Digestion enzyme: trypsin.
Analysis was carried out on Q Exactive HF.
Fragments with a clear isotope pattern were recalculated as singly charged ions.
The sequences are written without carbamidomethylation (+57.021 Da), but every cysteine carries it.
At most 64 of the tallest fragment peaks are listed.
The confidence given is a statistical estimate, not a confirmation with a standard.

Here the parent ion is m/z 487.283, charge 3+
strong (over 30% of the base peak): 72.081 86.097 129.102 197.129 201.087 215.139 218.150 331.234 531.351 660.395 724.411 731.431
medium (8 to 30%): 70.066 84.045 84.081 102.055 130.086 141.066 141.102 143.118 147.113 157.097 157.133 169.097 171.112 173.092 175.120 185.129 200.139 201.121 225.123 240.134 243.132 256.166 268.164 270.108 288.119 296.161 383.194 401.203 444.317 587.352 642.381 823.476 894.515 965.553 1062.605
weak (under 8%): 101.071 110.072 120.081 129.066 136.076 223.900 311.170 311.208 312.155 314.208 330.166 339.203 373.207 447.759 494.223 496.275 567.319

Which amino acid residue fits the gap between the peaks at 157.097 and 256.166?
The peaks are 99.069 apart, matching valine (V) with residue mass 99.068.

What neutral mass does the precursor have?
First m/z − 1.00728, then × 3: 1458.827 Da.

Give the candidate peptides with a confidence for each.
GVVAAPAAVHAEVLR (very high)

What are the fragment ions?
immonium P 70.07, immonium V 72.08, immonium E-H2O 84.05, immonium L/I 86.10, immonium E 102.06, immonium H 110.07, a2 129.10, b2 157.10, y1 175.12, internal-AAP 240.13, b3 256.17, internal-AAPA 311.17, internal-VAAP 339.20, y8²⁺ 447.76, y11²⁺ 567.32, y5 587.35, y6 724.41, y7 823.48, y8 894.52, y9 965.55, y10 1062.61